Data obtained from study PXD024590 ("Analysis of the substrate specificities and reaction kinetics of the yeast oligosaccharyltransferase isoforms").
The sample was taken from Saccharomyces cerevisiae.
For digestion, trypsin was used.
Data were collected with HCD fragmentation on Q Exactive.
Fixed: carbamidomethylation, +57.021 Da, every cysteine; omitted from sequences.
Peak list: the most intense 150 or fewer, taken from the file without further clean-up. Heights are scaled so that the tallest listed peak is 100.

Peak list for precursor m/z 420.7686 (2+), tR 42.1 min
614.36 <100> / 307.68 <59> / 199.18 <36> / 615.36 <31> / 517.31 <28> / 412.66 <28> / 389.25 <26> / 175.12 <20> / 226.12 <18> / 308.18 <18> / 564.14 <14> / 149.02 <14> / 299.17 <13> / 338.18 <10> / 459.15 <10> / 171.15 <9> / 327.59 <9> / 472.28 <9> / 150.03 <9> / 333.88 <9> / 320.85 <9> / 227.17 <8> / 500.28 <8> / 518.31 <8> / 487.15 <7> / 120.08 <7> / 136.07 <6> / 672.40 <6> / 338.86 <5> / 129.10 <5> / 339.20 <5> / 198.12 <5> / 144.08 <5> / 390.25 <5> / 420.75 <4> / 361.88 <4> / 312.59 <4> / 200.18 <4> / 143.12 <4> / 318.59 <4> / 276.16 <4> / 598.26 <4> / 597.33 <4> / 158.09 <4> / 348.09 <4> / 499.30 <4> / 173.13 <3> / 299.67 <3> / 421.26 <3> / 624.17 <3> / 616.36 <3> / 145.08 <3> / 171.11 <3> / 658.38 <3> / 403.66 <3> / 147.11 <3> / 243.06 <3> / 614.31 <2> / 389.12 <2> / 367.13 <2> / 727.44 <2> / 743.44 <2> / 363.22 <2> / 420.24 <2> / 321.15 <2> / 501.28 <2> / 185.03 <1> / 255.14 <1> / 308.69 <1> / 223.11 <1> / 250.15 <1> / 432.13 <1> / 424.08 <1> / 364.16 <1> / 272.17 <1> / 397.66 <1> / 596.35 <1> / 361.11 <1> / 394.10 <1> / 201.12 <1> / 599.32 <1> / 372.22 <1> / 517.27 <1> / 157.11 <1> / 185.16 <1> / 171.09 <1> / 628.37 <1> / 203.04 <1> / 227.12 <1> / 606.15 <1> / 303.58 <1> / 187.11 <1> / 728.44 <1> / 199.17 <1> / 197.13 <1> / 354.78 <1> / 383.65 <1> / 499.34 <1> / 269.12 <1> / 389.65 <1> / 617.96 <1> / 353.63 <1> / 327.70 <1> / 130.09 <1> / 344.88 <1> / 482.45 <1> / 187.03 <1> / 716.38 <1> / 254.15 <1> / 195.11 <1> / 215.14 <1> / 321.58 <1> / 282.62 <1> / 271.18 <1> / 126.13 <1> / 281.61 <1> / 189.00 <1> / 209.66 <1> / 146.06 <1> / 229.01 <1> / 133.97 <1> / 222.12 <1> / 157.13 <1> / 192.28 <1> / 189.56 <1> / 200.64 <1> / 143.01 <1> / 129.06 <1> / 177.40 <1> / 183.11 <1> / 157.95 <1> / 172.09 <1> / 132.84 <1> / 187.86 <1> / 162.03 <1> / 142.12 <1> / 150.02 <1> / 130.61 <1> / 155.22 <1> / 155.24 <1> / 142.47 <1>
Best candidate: ILPQLTR (0.99)
PTMs: none; Calculated mass: 839.5229 Da; Explained intensity: 59%; Species: Saccharomyces cerevisiae; Neutral mass: 839.523 Da
Fragment annotation:
175.12  y1
276.16  y2
389.25  y3
517.31  y4
614.36  y5
307.68  y5++
727.44  y6
227.17  b2
157.11  y1-H2O
158.09  y1-NH3
372.22  y3-NH3
499.30  y4-H2O
500.28  y4-NH3
250.15  y4-H2O++
596.35  y5-H2O
597.33  y5-NH3
299.17  y5-NH3++
199.18  a2
197.13  int(LT-H2O)
198.12  int(PQ-CO)
215.14  int(LT)
226.12  int(PQ)
339.20  int(LPQ)
200.18  a2 iso1
227.12  int(PQ) iso1
299.67  y5-NH3++ iso1
308.18  y5++ iso1
308.69  y5++ iso2
390.25  y3 iso1
501.28  y4-NH3 iso1
518.31  y4 iso1
615.36  y5 iso1
616.36  y5 iso2
728.44  y6 iso1